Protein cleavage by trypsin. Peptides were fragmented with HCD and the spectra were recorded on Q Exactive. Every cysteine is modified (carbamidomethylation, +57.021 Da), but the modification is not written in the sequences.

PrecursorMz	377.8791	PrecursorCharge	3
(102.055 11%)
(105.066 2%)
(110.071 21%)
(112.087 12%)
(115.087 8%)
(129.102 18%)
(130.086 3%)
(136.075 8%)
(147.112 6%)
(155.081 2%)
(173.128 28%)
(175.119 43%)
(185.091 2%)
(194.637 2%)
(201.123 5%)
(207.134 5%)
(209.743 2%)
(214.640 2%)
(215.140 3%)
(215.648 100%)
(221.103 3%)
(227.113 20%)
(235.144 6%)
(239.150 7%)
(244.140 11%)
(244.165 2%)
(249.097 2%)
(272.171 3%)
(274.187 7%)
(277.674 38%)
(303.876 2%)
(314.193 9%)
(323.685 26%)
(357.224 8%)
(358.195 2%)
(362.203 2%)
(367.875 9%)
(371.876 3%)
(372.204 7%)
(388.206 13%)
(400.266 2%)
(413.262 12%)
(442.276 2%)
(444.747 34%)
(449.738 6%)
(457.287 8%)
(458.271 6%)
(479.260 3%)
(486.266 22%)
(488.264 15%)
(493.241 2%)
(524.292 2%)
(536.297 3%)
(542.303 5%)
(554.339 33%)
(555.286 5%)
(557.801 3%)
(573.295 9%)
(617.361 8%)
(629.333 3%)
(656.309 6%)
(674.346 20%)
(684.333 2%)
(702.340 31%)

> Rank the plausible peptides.
#1 SRIESEVRR - confident

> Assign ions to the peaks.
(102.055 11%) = imm. E
(105.066 2%) = none
(110.071 21%) = none
(112.087 12%) = imm. R-NH3
(115.087 8%) = none
(129.102 18%) = none
(130.086 3%) = none
(136.075 8%) = none
(147.112 6%) = none
(155.081 2%) = none
(173.128 28%) = none
(175.119 43%) = y1
(185.091 2%) = none
(194.637 2%) = none
(201.123 5%) = none
(207.134 5%) = y3-NH3 2+
(209.743 2%) = none
(214.640 2%) = none
(215.140 3%) = none
(215.648 100%) = y3 2+
(221.103 3%) = none
(227.113 20%) = b2-NH3
(235.144 6%) = none
(239.150 7%) = none
(244.140 11%) = b2
(244.165 2%) = none
(249.097 2%) = none
(272.171 3%) = none
(274.187 7%) = none
(277.674 38%) = none
(303.876 2%) = none
(314.193 9%) = y2-NH3
(323.685 26%) = y5 2+
(357.224 8%) = b3
(358.195 2%) = none
(362.203 2%) = none
(367.875 9%) = none
(371.876 3%) = parent-H2O 3+
(372.204 7%) = parent-NH3 3+
(388.206 13%) = y6 2+
(400.266 2%) = none
(413.262 12%) = y3-NH3
(442.276 2%) = none
(444.747 34%) = y7 2+
(449.738 6%) = none
(457.287 8%) = none
(458.271 6%) = a4
(479.260 3%) = b8 2+
(486.266 22%) = b4
(488.264 15%) = none
(493.241 2%) = none
(524.292 2%) = none
(536.297 3%) = none
(542.303 5%) = y4-NH3
(554.339 33%) = none
(555.286 5%) = b5-H2O
(557.801 3%) = none
(573.295 9%) = b5
(617.361 8%) = none
(629.333 3%) = y5-NH3
(656.309 6%) = none
(674.346 20%) = a6
(684.333 2%) = b6-H2O
(702.340 31%) = b6

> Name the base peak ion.
m/z: 215.648 | Ion: y3 2+ | Description: the last 3 residues (VRR), charge 2+

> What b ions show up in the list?
b2, b3, b4, b5, b6 and b8.

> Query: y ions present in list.
y1, y3, y5, y6 and y7.